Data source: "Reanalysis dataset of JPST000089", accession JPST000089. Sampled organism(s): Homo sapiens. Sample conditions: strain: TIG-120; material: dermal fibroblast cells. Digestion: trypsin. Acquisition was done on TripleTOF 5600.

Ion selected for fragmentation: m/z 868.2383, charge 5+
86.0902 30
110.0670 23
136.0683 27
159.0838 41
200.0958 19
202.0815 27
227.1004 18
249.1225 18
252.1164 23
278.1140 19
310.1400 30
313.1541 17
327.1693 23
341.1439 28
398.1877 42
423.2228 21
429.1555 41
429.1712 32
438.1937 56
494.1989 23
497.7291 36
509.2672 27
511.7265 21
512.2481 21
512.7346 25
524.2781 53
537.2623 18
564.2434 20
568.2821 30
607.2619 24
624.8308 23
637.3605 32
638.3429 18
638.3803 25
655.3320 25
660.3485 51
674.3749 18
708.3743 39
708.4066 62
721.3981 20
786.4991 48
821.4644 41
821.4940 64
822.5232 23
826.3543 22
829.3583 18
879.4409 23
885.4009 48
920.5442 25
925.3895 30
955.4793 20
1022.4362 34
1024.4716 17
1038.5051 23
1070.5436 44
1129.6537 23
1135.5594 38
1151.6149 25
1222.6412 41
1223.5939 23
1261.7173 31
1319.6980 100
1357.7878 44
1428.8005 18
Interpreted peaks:
- 341.1439: b4-NH3
- 423.2228: y3
- 524.2781: y4
- 637.3605: y5
- 655.3320: b7-H2O
- 708.4066: y6
- 821.4644: y7
- 920.5442: y8
- 1070.5436: b10
- 1428.8005: y13
Best match: AQGTLTTPNWPESDYPPGISC[Carbamidomethyl]SWHIIAPPDQVIALTFEK (prob. 0.60)
Observed mass: 4336.155 Da